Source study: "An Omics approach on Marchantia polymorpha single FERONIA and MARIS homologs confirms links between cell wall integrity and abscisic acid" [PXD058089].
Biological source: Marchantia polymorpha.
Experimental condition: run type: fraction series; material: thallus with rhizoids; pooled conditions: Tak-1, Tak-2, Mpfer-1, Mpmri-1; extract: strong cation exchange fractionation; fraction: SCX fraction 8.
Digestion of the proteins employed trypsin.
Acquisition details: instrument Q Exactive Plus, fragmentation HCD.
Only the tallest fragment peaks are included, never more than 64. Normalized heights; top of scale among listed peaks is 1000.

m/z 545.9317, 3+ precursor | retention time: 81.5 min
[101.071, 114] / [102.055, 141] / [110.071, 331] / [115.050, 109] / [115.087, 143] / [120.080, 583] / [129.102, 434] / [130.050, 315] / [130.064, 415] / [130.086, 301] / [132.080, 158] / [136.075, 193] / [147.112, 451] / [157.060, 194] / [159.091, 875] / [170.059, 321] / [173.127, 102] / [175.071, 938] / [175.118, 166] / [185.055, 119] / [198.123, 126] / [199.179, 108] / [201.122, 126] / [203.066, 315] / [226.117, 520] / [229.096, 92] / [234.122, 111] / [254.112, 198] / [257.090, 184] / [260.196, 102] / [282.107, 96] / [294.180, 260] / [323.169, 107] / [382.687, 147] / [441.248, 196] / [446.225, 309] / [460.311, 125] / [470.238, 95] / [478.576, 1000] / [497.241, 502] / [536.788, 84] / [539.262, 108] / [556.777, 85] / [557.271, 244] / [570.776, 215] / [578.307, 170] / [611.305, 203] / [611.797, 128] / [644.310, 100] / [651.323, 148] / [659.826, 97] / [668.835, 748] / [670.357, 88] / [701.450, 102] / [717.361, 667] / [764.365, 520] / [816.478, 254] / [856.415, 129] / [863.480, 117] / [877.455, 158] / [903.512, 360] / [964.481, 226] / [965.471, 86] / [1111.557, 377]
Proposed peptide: DSPPQFSIGEHFFK
Reliability: 99%
Modified residues: none | Matched intensity: 63% | Bond coverage: 10 of 13 | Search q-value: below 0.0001
Peak identities: y1 +K at 147.112, y2 +F at 294.180, y3 +F at 441.248, y4 +H at 578.307, y6 +GE at 764.365, y6²⁺ at 382.687, y7 +I at 877.455, y8 +S at 964.481, y9 +F at 1111.557, y11²⁺ +PQ at 668.835, y11³⁺ at 446.225, y12²⁺ +P at 717.361, y12³⁺ at 478.576, b2 +DS at 203.066, y1-H2O at 129.102, y1-NH3 at 130.086, y10-H2O²⁺ at 611.305, y10-NH3²⁺ at 611.797, y11-H2O²⁺ at 659.826, b2-H2O at 185.055, b3-H2O at 282.107, a2 at 175.071, internal-SI-CO at 173.127, internal-PQ-CO at 198.123, internal-SI at 201.122, internal-PQ at 226.117, internal-PPQ at 323.169, internal-PPQF at 470.238, internal-PPQFS at 557.271, internal-PPQFSI at 670.357, immonium Q at 101.071, immonium E at 102.055, immonium H at 110.071, immonium F at 120.080
Probably co-isolated: WSDLQSLLK (2+), giving y2 at 260.196, y4 at 460.311, y6 at 701.450, y7 at 816.478, y8 at 903.512